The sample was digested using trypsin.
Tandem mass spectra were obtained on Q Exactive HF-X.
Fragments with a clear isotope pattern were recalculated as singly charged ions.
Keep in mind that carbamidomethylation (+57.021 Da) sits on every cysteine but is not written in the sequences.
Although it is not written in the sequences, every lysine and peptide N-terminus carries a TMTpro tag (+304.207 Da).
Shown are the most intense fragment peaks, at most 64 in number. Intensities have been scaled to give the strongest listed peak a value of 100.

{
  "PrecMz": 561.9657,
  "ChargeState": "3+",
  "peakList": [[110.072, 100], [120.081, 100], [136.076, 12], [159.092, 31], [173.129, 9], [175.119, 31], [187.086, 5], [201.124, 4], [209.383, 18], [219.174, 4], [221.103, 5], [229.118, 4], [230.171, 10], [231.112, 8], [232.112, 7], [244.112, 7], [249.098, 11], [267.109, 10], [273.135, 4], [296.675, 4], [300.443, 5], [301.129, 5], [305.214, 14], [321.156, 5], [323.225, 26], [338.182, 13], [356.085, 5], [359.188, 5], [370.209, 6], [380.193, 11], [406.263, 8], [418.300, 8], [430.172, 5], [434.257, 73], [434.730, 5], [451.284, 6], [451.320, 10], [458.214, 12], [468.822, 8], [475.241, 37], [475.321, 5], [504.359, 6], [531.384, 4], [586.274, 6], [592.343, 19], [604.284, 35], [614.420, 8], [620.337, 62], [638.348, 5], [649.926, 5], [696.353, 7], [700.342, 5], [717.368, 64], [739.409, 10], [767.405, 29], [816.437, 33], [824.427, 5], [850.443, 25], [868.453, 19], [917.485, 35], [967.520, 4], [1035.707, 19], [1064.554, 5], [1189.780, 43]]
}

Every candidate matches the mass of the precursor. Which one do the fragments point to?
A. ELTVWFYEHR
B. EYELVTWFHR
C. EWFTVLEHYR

C fits best.

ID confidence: 99%
Interpreted peaks: 110.07 imm. H, 120.08 imm. F, 136.08 imm. Y, 159.09 imm. W, 173.13 TV-CO internal, 175.12 y1+, 201.12 TV internal, 249.10 EH-H2O internal, 267.11 EH internal, 273.14 HY-CO internal, 301.13 HY internal, 305.21 tag ion, 321.16 y2-NH3+, 338.18 y2+, 359.19 y5++, 380.19 LEH internal, 406.26 a1+, 430.17 EHY internal, 434.26 b1+, 458.21 y3-NH3+, 475.24 y3+, 586.27 y4-H2O+, 592.34 a2+, 604.28 y4+, 620.34 b2+, 700.34 y5-NH3+, 717.37 y5+, 739.41 a3+, 767.41 b3+, 816.44 y6+, 850.44 b4-H2O+, 868.45 b4+, 917.49 y7+, 967.52 b5+, 1064.55 y8+